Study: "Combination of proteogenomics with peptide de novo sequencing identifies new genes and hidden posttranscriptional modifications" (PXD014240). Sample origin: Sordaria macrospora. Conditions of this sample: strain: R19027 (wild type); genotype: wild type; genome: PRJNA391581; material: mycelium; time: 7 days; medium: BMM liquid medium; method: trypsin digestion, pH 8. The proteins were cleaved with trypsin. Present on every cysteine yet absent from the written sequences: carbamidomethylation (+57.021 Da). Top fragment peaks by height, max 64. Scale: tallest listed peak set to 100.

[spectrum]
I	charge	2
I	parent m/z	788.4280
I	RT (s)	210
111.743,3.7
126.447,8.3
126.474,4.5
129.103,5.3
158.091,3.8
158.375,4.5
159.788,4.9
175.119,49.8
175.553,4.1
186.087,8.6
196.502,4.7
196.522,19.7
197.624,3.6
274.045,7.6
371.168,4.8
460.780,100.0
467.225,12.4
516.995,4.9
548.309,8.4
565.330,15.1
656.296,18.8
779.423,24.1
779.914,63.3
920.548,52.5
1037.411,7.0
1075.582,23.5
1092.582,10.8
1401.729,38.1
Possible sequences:
1. GGAANIGDAGVKPHRR, 0.90
PTMs: none | Calculated mass: 1574.8390 Da | Mass error: +1.6 ppm | Intensity explained: 84% | Bonds covered: 6 of 15 | Protein's organism: Sordaria macrospora | Stretches of unproven order: G1-A3, A4-N5, G7-D8, A9-K12, P13-R15
Peak labels: 175.119 y1, 565.330 y4, 920.548 y8, 460.780 y8 2+, 1092.582 y10, 186.087 b3, 371.168 b5, 656.296 b8, 1401.729 b15, 548.309 y4-NH3, 1075.582 y10-NH3, 467.225 b6-NH3, 158.091 a3, 779.423 precursor-H2O 2+, 779.914 precursor-NH3 2+